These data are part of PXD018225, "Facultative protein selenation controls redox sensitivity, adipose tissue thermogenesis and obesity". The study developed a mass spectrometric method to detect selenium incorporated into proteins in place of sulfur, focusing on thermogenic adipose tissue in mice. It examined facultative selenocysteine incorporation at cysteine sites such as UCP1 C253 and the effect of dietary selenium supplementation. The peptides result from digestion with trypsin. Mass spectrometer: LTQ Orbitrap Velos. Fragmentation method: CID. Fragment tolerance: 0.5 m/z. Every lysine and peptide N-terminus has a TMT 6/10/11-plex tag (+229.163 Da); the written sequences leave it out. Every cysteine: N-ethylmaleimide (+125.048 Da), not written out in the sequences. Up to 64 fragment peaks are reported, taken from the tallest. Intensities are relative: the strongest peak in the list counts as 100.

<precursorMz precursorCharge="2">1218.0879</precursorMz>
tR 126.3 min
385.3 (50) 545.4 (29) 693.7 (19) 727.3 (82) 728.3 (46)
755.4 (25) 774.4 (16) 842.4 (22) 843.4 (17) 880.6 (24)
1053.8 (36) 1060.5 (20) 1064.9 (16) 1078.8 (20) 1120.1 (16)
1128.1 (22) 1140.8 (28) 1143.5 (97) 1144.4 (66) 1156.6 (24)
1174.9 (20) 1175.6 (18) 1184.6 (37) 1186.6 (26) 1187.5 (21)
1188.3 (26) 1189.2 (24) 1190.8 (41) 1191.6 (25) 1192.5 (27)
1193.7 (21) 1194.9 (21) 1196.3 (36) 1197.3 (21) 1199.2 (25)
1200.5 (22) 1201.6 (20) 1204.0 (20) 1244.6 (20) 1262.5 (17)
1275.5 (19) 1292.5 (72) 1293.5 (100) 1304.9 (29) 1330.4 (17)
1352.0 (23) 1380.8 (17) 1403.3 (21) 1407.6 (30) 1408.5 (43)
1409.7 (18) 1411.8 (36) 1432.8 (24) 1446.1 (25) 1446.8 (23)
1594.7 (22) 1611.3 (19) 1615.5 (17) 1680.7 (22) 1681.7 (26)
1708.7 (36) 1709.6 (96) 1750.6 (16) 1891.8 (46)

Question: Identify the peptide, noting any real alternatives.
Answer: SCPISWDTYWDLNDPLR
Est. probability: 0.99

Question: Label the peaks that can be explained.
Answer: 385.3: y3 | 727.3: y6 | 1191.6: y9 | 1292.5: y10 | 1407.6: y11 | 1680.7: y13 | 1060.5: y16^2 | 755.4: b4 | 1143.5: b7 | 1244.6: b8 | 1708.7: b11 | 1275.5: y10-NH3 | 842.4: y7 or b5 | 728.3: y6 13C | 1144.4: b7 13C | 1681.7: y13 13C

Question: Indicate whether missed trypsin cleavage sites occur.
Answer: There are none.

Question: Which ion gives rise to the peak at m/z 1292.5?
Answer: The ion y10 accounts for m/z 1292.5: the last 10 residues (TYWDLNDPLR), charge 1+.

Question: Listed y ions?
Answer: y3, y6, y9, y10, y11, y13 and y16.